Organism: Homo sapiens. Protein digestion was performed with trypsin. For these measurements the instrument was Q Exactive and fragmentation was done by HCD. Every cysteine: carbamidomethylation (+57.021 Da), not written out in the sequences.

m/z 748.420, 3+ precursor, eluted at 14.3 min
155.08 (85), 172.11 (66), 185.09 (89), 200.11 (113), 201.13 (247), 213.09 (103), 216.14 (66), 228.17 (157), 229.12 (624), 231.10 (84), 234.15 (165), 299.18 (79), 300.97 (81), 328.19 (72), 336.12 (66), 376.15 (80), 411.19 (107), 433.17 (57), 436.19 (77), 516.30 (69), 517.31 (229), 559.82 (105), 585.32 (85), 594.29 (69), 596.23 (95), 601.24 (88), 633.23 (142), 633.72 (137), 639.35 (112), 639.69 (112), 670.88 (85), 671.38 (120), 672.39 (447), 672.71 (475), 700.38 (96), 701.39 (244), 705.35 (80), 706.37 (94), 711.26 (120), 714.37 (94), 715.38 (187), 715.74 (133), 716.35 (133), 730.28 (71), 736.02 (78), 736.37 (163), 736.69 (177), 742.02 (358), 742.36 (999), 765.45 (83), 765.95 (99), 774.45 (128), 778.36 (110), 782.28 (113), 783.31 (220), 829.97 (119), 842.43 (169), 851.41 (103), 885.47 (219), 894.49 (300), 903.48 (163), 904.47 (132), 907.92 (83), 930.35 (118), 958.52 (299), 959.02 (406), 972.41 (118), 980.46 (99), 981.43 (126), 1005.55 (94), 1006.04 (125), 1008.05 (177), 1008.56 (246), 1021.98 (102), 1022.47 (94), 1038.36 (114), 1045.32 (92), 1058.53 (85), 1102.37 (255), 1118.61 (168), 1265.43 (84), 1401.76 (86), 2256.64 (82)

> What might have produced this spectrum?
VEVKEEKPSVSKEEKPSVSK, 99%

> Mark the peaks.
234.15 y2+ | 517.31 y5+ | 774.45 y7+ | 903.48 y8+ | 516.30 y9++ | 1118.61 y10+ | 559.82 y10++ | 1401.76 y13+ | 701.39 y13++ | 765.45 y14++ | 829.97 y15++ | 894.49 y16++ | 958.52 y17++ | 1008.05 y18++ | 229.12 b2+ | 328.19 b3+ | 585.32 b5+ | 714.37 b6+ | 670.88 b12++ | 1005.55 b18++ | 216.14 y2-H2O+ | 885.47 y8-H2O+ | 1008.56 b9-H2O+ | 201.13 a2+ | 671.38 b12++ isotope | 765.95 y14++ isotope | 959.02 y17++ isotope